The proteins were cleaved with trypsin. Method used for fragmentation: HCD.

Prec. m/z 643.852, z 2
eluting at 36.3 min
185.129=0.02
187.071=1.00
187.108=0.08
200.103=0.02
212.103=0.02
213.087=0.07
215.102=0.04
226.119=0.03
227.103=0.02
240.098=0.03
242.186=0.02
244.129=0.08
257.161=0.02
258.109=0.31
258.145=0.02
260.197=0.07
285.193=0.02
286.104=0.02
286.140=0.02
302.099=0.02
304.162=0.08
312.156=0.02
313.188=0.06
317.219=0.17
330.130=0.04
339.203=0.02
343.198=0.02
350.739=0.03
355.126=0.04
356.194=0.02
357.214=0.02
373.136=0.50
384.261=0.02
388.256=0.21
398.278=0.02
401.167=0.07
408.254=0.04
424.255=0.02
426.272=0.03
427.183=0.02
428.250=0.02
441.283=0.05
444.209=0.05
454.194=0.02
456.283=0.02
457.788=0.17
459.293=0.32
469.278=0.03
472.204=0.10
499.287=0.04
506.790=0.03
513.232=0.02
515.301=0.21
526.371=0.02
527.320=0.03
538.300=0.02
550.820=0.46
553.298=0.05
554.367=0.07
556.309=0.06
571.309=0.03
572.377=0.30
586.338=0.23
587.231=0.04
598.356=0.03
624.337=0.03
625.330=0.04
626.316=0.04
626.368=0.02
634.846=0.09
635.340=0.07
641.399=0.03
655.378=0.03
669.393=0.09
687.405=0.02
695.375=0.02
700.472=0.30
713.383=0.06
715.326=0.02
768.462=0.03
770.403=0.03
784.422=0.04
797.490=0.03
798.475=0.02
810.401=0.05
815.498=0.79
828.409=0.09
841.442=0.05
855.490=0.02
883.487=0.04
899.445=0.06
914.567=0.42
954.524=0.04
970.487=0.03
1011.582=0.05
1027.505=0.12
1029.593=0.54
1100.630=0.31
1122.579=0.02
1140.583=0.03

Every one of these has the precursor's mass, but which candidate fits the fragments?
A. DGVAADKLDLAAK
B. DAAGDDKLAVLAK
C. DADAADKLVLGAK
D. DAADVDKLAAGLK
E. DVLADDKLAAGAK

Result: D, DAADVDKLAAGLK.

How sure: secure
Peak identities: {"y2": 260.20, "y3": 317.22, "y4": 388.26, "y5": 459.29, "y6": 572.38, "y7": 700.47, "y7++": 350.74, "y8": 815.50, "y8++": 408.25, "y9": 914.57, "y9++": 457.79, "y10": 1029.59, "y10++": 515.30, "y11": 1100.63, "y11++": 550.82, "y12++": 586.34, "b2": 187.07, "b3": 258.11, "b4": 373.14, "b5": 472.20, "b6": 587.23, "b7": 715.33, "b8": 828.41, "b9": 899.45, "b10": 970.49, "b11": 1027.51, "b12": 1140.58, "y2-H2O": 242.19, "y8-H2O": 797.49, "y8-NH3": 798.48, "y10-H2O": 1011.58, "y10-NH3++": 506.79, "b3-H2O": 240.10, "b4-H2O": 355.13, "b5-H2O": 454.19, "b8-H2O": 810.40, "b12-H2O": 1122.58, "a5": 444.21, "parent-H2O++": 634.85, "parent-NH3++": 635.34, "int. LA": 185.13, "int. DV-CO": 187.11, "int. AAG": 200.10, "int. DV": 215.10, "int. DK": 244.13, "int. ADV": 286.14, "int. LAAG": 313.19, "int. DVD": 330.13, "int. VDK": 343.20, "int. DKL": 357.21, "int. KLAA": 384.26, "int. ADVD": 401.17, "int. DKLA": 428.25, "int. VDKL": 456.28}